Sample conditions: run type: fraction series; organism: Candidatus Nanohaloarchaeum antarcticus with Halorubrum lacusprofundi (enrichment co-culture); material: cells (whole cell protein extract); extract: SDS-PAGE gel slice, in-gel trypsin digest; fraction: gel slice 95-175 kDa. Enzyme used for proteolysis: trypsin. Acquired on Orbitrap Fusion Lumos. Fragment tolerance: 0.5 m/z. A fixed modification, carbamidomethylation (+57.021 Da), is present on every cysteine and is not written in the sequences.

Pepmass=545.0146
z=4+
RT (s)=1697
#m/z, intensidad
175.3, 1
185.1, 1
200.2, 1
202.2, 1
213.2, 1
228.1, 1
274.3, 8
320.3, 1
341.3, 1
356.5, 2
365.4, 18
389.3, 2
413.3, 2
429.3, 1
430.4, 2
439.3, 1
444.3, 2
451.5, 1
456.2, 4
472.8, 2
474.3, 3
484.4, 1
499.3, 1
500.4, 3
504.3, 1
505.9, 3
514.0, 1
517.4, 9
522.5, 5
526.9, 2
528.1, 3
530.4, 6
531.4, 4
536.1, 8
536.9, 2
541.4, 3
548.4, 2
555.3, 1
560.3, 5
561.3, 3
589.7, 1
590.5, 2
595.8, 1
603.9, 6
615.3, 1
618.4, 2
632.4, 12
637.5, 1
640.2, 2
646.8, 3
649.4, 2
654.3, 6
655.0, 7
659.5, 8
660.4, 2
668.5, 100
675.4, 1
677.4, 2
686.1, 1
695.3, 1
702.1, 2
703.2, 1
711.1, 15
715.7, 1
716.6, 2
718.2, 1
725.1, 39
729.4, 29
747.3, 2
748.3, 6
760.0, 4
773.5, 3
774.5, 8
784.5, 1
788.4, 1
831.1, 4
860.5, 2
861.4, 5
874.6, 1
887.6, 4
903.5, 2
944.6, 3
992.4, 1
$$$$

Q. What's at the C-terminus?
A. R (arginine).

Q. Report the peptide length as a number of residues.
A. A total of 18 residues.

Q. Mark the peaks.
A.
ion	m/z
y2+	274.3
y4+	517.4
y5+	632.4
y6+	729.4
y6++	365.4
y12++	760.0
b4+	474.3
b9++	530.4
b10++	603.9
b11++	668.5
b12++	725.1
b13++	773.5
b14++	831.1
y4-NH3+	500.4
b4-H2O+	456.2
b11-H2O++ or b6+	659.5

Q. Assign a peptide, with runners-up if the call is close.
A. RYPGGQEDRFEIPDQDVR, probability 99%

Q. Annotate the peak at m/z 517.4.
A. For m/z 517.4, the assignment is y4+: the last 4 residues (QDVR), charge 1+.

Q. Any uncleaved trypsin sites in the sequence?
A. No cut occurred after R1 and R9, so the count is 2.

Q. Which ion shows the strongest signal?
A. At m/z 668.5: b11++, corresponding to the first 11 residues (RYPGGQEDRFE), charge 2+.